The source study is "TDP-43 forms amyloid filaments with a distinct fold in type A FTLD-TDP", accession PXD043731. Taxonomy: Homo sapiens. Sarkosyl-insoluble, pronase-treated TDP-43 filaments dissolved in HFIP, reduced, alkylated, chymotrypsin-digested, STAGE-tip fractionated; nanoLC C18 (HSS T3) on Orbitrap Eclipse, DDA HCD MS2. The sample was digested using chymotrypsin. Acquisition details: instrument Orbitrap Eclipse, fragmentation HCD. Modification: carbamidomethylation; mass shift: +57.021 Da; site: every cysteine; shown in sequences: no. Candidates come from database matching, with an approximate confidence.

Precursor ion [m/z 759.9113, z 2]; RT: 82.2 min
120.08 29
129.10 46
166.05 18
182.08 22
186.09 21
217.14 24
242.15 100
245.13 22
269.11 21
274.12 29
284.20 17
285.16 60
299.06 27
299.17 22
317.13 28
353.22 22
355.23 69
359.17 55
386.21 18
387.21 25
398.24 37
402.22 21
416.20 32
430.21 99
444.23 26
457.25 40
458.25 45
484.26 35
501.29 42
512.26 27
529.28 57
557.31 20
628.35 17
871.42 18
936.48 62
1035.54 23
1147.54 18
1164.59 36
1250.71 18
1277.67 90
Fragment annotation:
182.08,y1
242.15,b2
269.11,y2
355.23,b3
936.48,y8
1035.54,y9
1164.59,y10
1250.71,b11
1277.67,y11
Peptide: IQLEVPREATISY (near certain)
Modifications: none; Chemical formula: C68H111N17O22; Mass error: -0.6 ppm; Intensity explained: 31%; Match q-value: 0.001; Taxon: Homo sapiens; Observed mass: 1517.808 Da; Residues whose order the peaks leave open: I1-Q2, P6-I11